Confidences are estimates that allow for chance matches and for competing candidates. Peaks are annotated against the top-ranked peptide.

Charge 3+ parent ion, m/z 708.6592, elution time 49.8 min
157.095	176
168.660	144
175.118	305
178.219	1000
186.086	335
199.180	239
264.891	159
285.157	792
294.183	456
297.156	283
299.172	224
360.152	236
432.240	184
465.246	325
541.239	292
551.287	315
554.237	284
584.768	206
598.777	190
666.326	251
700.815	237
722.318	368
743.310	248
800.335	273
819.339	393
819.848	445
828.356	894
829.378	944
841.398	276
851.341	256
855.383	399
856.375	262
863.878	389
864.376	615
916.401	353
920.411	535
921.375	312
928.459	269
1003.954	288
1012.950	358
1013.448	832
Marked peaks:
* 294.18 = y2 +FK
* 551.29 = y4 +QE
* 666.33 = y5 +D
* 829.38 = y6 +Y
* 928.46 = y7 +V
* 828.36 = y14^2+
* 863.88 = y15^2+ +A
* 920.41 = y16^2+ +L
* 1012.95 = y18^2+ +GQ
* 157.10 = b2 +VG
* 285.16 = b3 +Q
* 819.34 = y14-H2O^2+
* 819.85 = y14-NH3^2+
* 1003.95 = y18-H2O^2+
* 299.17 = int GQL
* 864.38 = y15^2+ iso1
* 1013.45 = y18^2+ iso1
Interpretation: VGQLAPDFSATAVYDQEFK and a calcium ion in place of two protons (+37.947 Da), position not fixed by the fragments
Estimated probability: 90%
Precursor neutral mass: 2122.956 Da

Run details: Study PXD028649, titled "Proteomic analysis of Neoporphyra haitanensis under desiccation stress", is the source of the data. Sample source (organism): Pyropia haitanensis. Sample conditions: material: thalli; treatment: desiccation to 5% relative water content. Proteolytic enzyme: trypsin. Mass spectrometer: Orbitrap Fusion Lumos. Fragmentation method: HCD.